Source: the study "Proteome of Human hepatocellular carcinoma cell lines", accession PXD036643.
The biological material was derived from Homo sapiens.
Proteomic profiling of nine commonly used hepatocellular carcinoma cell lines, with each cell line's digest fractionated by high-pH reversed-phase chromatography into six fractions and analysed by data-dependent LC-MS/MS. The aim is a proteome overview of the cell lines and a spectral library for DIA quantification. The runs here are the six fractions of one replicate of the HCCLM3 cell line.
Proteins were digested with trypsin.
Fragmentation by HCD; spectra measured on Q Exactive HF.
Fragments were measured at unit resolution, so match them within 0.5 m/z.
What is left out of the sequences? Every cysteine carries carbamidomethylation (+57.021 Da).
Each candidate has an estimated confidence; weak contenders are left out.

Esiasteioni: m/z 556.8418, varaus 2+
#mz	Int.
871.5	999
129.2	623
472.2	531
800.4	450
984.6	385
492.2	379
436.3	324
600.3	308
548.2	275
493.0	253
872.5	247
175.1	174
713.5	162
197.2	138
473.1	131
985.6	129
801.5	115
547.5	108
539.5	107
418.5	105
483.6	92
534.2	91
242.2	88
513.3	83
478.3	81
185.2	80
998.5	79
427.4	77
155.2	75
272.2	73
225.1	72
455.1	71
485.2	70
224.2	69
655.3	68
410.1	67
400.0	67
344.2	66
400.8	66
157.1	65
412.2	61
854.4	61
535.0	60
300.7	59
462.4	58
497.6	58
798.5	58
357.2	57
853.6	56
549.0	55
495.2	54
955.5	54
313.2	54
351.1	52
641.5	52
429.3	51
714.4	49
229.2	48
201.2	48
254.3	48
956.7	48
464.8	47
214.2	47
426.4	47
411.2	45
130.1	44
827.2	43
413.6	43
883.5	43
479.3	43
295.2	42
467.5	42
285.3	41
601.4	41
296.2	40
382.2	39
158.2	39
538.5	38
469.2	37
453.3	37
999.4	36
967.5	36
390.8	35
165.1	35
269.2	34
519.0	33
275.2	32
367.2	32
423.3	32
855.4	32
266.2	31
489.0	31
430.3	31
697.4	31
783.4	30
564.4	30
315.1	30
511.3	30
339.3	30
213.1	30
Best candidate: KLASLKPAER (prob. 0.99)
Molecular formula: C49H89N15O14
Error: -2.1 ppm
Cleavages seen: 7 of 9
From protein: Vacuolar protein sorting-associated protein 18 homolog (VPS18, Q9P253)
Taxon: Homo sapiens
Observed mass: 1111.669 Da
What each peak is:
175.1,y1
472.2,y4
600.3,y5
713.5,y6
800.4,y7
871.5,y8
436.3,y8 2+
984.6,y9
242.2,b2
313.2,b3
513.3,b5
641.5,b6
783.4,y7-NH3
853.6,y8-H2O
854.4,y8-NH3
967.5,y9-NH3
224.2,b2-H2O
225.1,b2-NH3
295.2,b3-H2O
382.2,b4-H2O
214.2,a2
285.3,a3
473.1,y4 13C
601.4,y5 13C
714.4,y6 13C
801.5,y7 13C
855.4,y8-NH3 13C
872.5,y8 13C
985.6,y9 13C